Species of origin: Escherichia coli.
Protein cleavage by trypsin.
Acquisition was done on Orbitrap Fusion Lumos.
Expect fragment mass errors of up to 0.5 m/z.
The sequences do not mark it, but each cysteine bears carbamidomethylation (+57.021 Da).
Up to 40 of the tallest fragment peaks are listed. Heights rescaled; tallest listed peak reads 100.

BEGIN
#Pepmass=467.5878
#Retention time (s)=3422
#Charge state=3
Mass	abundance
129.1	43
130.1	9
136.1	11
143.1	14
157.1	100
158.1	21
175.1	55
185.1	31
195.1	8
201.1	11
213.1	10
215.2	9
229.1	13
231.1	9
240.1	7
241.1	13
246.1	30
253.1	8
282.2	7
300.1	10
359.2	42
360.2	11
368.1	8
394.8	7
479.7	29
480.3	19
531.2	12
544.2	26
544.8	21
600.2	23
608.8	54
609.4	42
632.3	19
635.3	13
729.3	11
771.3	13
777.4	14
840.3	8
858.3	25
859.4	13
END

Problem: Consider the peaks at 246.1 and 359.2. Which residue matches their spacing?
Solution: A difference of 113.1 is observed; it matches leucine or isoleucine (L/I), residue mass 113.1.

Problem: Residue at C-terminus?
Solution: Arginine, symbol R.

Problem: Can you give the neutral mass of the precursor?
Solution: Take the m/z, subtract 1.00728, multiply what remains by 3, and you get 1399.742 Da.

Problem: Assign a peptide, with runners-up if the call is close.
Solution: {"ALEEGIRTGDLAR": "99%"}

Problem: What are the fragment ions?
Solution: 175.1 [y1] | 246.1 [y2] | 359.2 [y3] | 531.2 [y5] | 632.3 [y6] | 394.8 [y7²⁺] | 479.7 [y9²⁺] | 544.2 [y10²⁺] | 608.8 [y11²⁺] | 185.1 [b2] | 229.1 [y2-NH3] | 157.1 [a2 or y1-H2O] | 360.2 [y3+i]

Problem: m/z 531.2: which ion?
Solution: m/z 531.2: y5, the last 5 residues (GDLAR), charge 1+.

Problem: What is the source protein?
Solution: 3-isopropylmalate dehydrogenase (leuB, Q8X9Z9), residues 329 to 341.